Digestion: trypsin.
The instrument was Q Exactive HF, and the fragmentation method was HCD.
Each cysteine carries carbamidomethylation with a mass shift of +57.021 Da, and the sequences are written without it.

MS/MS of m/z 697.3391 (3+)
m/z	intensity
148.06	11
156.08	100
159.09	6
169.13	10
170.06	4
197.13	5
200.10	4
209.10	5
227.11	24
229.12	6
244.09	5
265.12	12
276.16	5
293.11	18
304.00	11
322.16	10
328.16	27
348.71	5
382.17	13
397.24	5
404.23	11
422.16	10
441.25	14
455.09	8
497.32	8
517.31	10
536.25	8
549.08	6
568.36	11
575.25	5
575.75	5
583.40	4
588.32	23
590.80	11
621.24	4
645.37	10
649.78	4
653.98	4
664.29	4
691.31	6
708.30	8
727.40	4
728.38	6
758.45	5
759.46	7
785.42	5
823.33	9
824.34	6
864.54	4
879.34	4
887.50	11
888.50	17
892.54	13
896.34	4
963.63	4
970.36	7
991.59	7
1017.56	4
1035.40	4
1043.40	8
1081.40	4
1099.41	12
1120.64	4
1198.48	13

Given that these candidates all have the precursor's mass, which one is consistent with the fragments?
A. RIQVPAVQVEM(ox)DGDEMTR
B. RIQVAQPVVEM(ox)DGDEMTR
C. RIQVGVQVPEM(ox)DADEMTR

Answer: B
Count the b and y ions that match: 10 for A, 13 for B and 2 for C.

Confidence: 0.99
Identified fragments: 892.54 b8, 1198.48 y10, 1099.41 y9, 568.36 b5, 823.33 y7, 536.25 y4, 708.30 y6, 497.32 b4, 970.36 y8, 991.59 b9, 397.24 b7++, 348.71 b6++, 864.54 a8, 1120.64 b10, 1081.40 y9-H2O